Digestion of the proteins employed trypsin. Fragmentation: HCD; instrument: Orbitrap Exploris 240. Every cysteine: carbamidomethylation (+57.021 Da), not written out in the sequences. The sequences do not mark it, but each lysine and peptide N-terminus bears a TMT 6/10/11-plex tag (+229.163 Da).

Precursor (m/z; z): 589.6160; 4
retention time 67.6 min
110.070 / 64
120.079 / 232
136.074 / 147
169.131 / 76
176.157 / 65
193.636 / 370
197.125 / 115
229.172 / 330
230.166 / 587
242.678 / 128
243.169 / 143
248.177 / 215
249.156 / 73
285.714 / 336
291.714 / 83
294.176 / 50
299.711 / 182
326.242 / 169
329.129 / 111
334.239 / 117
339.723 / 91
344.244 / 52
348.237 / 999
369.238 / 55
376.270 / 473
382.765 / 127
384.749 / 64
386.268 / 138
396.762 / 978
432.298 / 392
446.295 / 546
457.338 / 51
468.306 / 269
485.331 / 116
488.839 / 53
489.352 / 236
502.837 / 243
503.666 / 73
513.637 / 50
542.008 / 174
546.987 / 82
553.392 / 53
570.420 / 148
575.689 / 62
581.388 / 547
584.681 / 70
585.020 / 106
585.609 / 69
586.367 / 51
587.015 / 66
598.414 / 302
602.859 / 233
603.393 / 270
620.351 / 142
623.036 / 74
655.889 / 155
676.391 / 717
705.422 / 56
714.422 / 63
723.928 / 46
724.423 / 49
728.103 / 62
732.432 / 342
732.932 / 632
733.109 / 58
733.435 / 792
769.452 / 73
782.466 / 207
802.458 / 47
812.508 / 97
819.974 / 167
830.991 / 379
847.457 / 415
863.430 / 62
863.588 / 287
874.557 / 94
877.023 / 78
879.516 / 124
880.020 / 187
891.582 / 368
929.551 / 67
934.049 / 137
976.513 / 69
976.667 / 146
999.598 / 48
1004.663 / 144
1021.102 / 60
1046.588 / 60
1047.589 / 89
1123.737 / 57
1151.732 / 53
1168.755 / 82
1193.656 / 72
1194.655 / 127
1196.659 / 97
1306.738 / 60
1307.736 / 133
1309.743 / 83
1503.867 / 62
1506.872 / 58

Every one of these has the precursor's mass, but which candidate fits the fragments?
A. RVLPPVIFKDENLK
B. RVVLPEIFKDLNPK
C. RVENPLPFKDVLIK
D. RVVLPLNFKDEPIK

The answer is A, RVLPPVIFKDENLK. b and y ions matched: 30 for A, 5 for B, 8 for C and 9 for D.

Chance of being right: 0.99
Fragment annotation:
120.08,immonium F
169.13,int(PV-CO)
193.64,b1^2+
197.13,int(PV)
230.17,tag ion
243.17,b2^2+
294.18,int(PPV)
299.71,b3^2+
339.72,b4-NH3^2+
348.24,b4^2+
376.27,y1
386.27,b1
396.76,b5^2+
446.30,b6^2+
457.34,a2
468.31,b2-NH3
485.33,b2
489.35,y2
502.84,b7^2+
503.67,b9^3+
542.01,b10^3+
570.42,a3
581.39,b3-NH3
585.02,b11^3+
586.37,y3-NH3
598.41,b3
602.86,y6^2+
603.39,y3
620.35,int(FKD)
623.04,b12^3+
676.39,y7^2+
714.42,y4-H2O
723.93,y8-H2O^2+
724.42,y8-NH3^2+
732.43,y4
732.93,y8^2+
733.44,int(IFKD)
782.47,y9^2+
812.51,b10^2+
830.99,y10^2+
847.46,y5
863.59,a6
874.56,b6-NH3
877.02,b11^2+
879.52,y11^2+
880.02,y11^2+ isotope
891.58,b6
929.55,int(PVIFKD)
934.05,b12^2+
976.67,a7
1004.66,b7
1123.74,a8
1151.73,b8